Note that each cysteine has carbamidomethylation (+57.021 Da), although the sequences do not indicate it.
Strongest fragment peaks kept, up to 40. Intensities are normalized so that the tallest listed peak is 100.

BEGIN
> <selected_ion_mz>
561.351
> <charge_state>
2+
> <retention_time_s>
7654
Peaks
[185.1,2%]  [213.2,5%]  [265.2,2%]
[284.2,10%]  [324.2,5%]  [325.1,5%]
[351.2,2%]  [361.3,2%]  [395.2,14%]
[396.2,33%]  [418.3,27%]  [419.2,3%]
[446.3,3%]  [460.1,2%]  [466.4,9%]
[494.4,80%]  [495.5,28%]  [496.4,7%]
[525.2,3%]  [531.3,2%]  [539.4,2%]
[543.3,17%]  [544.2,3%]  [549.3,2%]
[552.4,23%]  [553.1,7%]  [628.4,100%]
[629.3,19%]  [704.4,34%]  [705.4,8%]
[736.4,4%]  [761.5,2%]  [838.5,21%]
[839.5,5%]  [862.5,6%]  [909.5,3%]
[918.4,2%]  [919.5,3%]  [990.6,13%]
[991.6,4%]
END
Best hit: LVAPLPLGTGAL 99%
Elemental formula: C53H92N12O14
Matched intensity: 78%
Bond coverage: 9 of 11
Protein match: von Willebrand factor A domain-containing protein 1 (VWA1, Q6PCB0)
Organism: Homo sapiens
Residues whose order the peaks leave open: L1-V2, P4-L5
Marked peaks: b2 213.2, b3 284.2, y4 361.3, y5 418.3, y5 M+1 419.2, a5 466.4, b5 494.4, b5 M+1 495.5, y6 531.3, prec-H2O++ 552.4, y7 628.4, y7 M+1 629.3, b7 704.4, b7 M+1 705.4, b8 761.5, y9 838.5, y9 M+1 839.5, b9 862.5, y10 909.5, b10 919.5, b11 990.6, b11 M+1 991.6

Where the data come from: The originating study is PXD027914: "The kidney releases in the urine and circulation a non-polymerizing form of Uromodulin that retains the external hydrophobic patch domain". The sample analysed here came from Homo sapiens. The sample: method: Orbitrap Fusion Lumos, chymotrypsin digest, CID. Proteolysis was carried out with chymotrypsin. Fragmented by CID. Fragment m/z values are accurate only to about 0.5.